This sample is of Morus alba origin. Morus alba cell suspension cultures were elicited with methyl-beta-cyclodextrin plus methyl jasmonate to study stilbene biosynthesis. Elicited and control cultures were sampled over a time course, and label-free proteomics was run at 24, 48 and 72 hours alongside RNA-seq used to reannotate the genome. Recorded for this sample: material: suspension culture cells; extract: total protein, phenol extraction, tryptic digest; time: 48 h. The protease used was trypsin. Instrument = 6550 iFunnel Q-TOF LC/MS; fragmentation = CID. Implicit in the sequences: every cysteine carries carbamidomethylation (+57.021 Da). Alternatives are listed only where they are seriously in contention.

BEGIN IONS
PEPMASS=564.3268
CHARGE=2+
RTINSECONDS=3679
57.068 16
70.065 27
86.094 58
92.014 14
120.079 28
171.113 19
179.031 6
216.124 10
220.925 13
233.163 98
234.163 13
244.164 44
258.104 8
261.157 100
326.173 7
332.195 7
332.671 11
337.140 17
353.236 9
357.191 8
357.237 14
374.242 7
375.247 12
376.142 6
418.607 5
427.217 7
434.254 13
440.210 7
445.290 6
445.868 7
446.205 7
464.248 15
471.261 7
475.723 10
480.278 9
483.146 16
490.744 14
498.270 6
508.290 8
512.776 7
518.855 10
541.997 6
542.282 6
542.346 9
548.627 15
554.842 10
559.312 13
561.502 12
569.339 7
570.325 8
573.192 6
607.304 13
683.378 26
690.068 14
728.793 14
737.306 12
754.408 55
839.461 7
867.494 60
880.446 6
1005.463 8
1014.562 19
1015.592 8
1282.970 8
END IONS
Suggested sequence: LFLANPDLPK
Assignment confidence: very strong, 99%
Alternative assignments: nothing close
Monoisotopic mass: 1126.6386 Da
Precursor mass error: +0.4 ppm
Matched intensity: 54%
Bonds covered: 6 of 9
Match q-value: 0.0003
Peaks accounted for: b2 = 261.157; a2 = 233.163; y8 = 867.494; Imm-L/I = 86.094; y7 = 754.408; y2 = 244.164; Imm-F = 120.079; Imm-P = 70.065; y6 = 683.378; y9 = 1014.562; y8^2 = 434.254; y5 = 569.339; b3 = 374.242; int(FLA) = 332.195; int(PDL) = 326.173; b4 = 445.290